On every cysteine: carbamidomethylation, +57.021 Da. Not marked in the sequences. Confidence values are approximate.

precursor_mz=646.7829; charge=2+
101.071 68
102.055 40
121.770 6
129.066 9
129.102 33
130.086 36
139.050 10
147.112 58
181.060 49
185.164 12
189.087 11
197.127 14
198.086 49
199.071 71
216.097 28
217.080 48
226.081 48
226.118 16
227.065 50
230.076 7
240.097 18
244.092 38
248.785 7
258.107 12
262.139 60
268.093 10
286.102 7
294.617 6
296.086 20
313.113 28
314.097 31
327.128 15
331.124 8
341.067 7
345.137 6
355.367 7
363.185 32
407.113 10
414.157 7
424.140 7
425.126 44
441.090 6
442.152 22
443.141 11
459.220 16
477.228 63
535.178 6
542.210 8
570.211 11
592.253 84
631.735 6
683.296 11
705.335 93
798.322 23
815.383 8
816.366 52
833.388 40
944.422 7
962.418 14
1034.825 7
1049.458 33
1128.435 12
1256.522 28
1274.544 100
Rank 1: QDSEQLDNTDK (99%)
PTMs: none
Molecular formula: C50H81N15O25
Theoretical neutral mass: 1291.5528 Da
Intensity explained: 72%
Order taken from the database: Q1-D2
Annotated peaks: {"101.071": "a1", "102.055": "imm E", "129.102": "y1-H2O", "130.086": "y1-NH3", "147.112": "y1", "189.087": "internal-SE-CO", "199.071": "internal-SE-H2O", "216.097": "a2", "217.080": "internal-SE", "226.081": "b2-H2O", "227.065": "b2-NH3", "230.076": "internal-DN", "240.097": "internal-EQ-H2O", "244.092": "b2", "258.107": "internal-EQ", "262.139": "y2", "313.113": "b3-H2O", "314.097": "b3-NH3", "327.128": "internal-SEQ-H2O", "331.124": "b3", "345.137": "internal-SEQ", "363.185": "y3", "442.152": "b4-H2O", "443.141": "b4-NH3", "459.220": "y4-H2O", "477.228": "y4", "570.211": "b5-H2O", "592.253": "y5", "683.296": "b6-H2O", "705.335": "y6", "798.322": "b7-H2O", "815.383": "y7-H2O", "816.366": "y7-NH3", "833.388": "y7", "944.422": "y8-H2O", "1049.458": "y9", "1128.435": "b10-H2O"}

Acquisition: Digested with trypsin. What were the spectra measured on? Q Exactive. These are deconvoluted peaks, so an ion of higher charge, the precursor included, can appear at its 1+ m/z.